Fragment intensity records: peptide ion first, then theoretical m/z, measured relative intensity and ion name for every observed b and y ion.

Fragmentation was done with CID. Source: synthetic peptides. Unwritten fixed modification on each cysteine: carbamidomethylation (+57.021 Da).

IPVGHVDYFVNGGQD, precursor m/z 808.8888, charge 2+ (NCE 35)
262.103 40 y2
310.213 20 b3
319.125 20 y3
376.146 70 y4
490.189 260 y5
504.293 50 b5
514.764 20 b9(2+)
564.298 60 b10(2+)
589.258 140 y6
603.361 130 b6
621.319 110 b11(2+)
649.830 80 b12(2+)
654.286 30 y12(2+)
678.341 140 b13(2+)
703.820 40 y13(2+)
718.388 200 b7
736.326 290 y7
742.370 480 b14(2+)
752.347 120 y14(2+)
881.452 360 b8
899.389 110 y8
1014.416 100 y9
1028.520 450 b9
1113.485 30 y10
1127.588 999 b10
1241.631 350 b11
1298.653 110 b12
1307.565 50 y12
1355.674 150 b13

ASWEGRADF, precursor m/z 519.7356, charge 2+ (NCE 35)
159.076 60 b2
166.086 80 y1
281.113 30 y2
345.156 80 b3
352.150 10 y3
437.196 240 b8(2+)
440.701 999 y7(2+)
474.198 150 b4
484.217 30 y8(2+)
508.251 50 y4
565.273 260 y5
687.321 40 b6
694.315 190 y6
758.358 50 b7
873.385 140 b8
880.395 110 y7

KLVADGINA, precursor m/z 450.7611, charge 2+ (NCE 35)
204.098 370 y2
242.186 40 b2
317.182 10 y3
341.255 360 b3
349.216 150 b7(2+)
374.203 130 y4
406.237 999 b8(2+)
412.292 200 b4
489.230 100 y5
527.319 230 b5
560.267 260 y6
584.340 130 b6
659.336 60 y7
697.424 879 b7
811.467 250 b8

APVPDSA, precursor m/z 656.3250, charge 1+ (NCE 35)
268.166 40 b3
292.114 10 y3
389.167 999 y4
480.245 50 b5
488.235 110 y5
567.277 80 b6
585.288 30 y6

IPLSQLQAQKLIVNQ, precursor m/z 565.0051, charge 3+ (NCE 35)
211.144 10 b2
261.119 170 y2
324.228 30 b3
357.729 20 y6(2+)
360.188 150 y3
421.758 20 y7(2+)
457.277 30 y8(2+)
473.272 60 y4
521.306 110 y9(2+)
539.319 629 b5
554.330 310 b10(2+)
577.848 20 y10(2+)
586.356 40 y5
610.872 190 b11(2+)
641.878 20 y11(2+)
652.403 80 b6
667.414 779 b12(2+)
685.394 20 y12(2+)
714.451 30 y6
716.948 999 b13(2+)
741.936 30 y13(2+)
773.969 939 b14(2+)
780.461 130 b7
790.462 30 y14(2+)
842.509 20 y7
851.499 50 b8
913.547 50 y8
979.557 90 b9

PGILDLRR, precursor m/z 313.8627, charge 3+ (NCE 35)
175.119 20 y1
222.656 999 y3(2+)
383.235 20 b7(2+)
393.253 20 y6(2+)
421.764 80 y7(2+)
496.277 260 b5

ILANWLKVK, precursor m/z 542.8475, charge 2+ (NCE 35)
227.175 330 b2
244.184 20 y4(2+)
246.181 40 y2
298.213 130 b3
394.245 10 y6(2+)
412.255 20 b4
429.763 230 y7(2+)
469.795 30 b8(2+)
486.305 150 y8(2+)
487.360 90 y4
598.335 30 b5
673.440 20 y5
787.482 340 y6
839.514 60 b7
858.520 999 y7
938.582 120 b8
971.604 50 y8

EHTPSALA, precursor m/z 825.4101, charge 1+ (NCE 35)
267.109 45 b2
368.156 135 b3
458.261 999 y5
552.241 22 b5
559.309 494 y6
623.278 202 b6
696.367 67 y7
736.362 651 b7

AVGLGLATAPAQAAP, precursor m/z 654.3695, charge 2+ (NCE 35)
457.241 244 y5
511.324 178 b6
554.293 400 y6
582.361 155 b7
625.330 200 y7
683.409 133 b8
726.378 89 y8
754.446 333 b9
797.415 111 y9
851.499 266 b10
1050.594 44 b12
1080.605 44 y12
1121.631 111 b13
1192.668 999 b14

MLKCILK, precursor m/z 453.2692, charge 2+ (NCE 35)
147.113 210 y1
245.132 100 b2
260.197 120 y2
323.674 30 b5(2+)
331.207 220 y5(2+)
373.227 130 b3
380.216 80 b6(2+)
387.749 290 y6(2+)
533.257 539 b4
646.341 170 b5
661.407 999 y5
759.426 509 b6
774.491 340 y6